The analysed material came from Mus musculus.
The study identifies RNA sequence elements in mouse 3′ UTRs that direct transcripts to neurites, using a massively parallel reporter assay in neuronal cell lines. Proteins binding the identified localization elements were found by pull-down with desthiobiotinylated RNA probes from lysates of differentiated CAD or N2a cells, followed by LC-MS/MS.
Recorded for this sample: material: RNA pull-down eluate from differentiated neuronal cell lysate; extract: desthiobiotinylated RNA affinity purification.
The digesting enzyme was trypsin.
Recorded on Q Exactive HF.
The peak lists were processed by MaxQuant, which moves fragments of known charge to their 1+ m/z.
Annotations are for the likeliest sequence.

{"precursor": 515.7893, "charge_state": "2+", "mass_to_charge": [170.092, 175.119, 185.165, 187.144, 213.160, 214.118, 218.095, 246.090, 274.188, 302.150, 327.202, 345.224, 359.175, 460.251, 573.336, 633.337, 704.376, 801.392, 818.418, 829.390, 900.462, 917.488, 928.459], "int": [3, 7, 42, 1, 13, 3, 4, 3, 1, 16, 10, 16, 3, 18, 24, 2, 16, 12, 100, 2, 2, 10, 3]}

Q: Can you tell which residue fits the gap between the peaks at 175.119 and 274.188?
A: The distance between the peaks is 99.069, which fits the residue mass of valine (V), 99.068.

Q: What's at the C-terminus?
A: R = arginine.

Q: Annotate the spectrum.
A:
175.119	y1 +R
274.188	y2 +V
345.224	y3 +A
460.251	y4 +D
573.336	y5 +L
704.376	y6 +M
818.418	y7 +N
917.488	y8 +V
213.160	b2 +LV
327.202	b3 +N
801.392	y7-NH3
900.462	y8-NH3
185.165	a2
214.118	internal-VN
218.095	internal-NM-CO
246.090	internal-NM
359.175	internal-NML

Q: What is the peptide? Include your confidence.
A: LVNMLDAVR
Match confidence: 99%

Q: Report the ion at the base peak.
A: The peak at m/z 818.418 is assigned to y7, which represents the last 7 residues (NMLDAVR), charge 1+.

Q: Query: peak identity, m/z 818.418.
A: Peak at m/z 818.418, assigned y7: the last 7 residues (NMLDAVR), charge 1+.